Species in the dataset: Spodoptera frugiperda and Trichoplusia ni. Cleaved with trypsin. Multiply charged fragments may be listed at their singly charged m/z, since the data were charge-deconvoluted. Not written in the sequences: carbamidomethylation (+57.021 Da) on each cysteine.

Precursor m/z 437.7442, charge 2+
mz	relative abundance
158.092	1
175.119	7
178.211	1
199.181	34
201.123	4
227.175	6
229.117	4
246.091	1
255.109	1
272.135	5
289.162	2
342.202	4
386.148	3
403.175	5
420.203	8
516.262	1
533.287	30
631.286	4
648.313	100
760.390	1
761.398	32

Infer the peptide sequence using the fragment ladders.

Precursor record: m/z 437.7442 | charge 2+ | neutral mass 873.474 Da.

y series, C-terminal end first, starting from the mass of water plus a proton (19.018):
y1 175.119: +156.101 = R
y2 289.162: +114.043 = N
y3 420.203: +131.041 = M
y4 533.287: +113.084 = L/I
y5 648.313: +115.026 = D
y6 761.398: +113.085 = L/I
Delta mass, final y ion to intact peptide (MH+): 113.08 = L/I

b-ion ladder, read starting at the N-terminus, from a single proton (1.007):
b2 227.175: +226.168 = tentatively L/I + L/I
b3 342.202: +115.027 = D

The matched sequence, IIDIMNR, has a theoretical mass of 873.474 Da. Caveat: nothing in these steps tells L from I.

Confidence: good, 95%
Interpreted peaks: y1-NH3+ = 158.09, y1+ = 175.12, a2+ = 199.18, internal-ID-CO = 201.12, b2+ = 227.18, internal-ID = 229.12, internal-MN = 246.09, y2-NH3+ = 272.14, y2+ = 289.16, b3+ = 342.20, y3-NH3+ = 403.18, y3+ = 420.20, y4-NH3+ = 516.26, y4+ = 533.29, y5-NH3+ = 631.29, y5+ = 648.31, y6+ = 761.40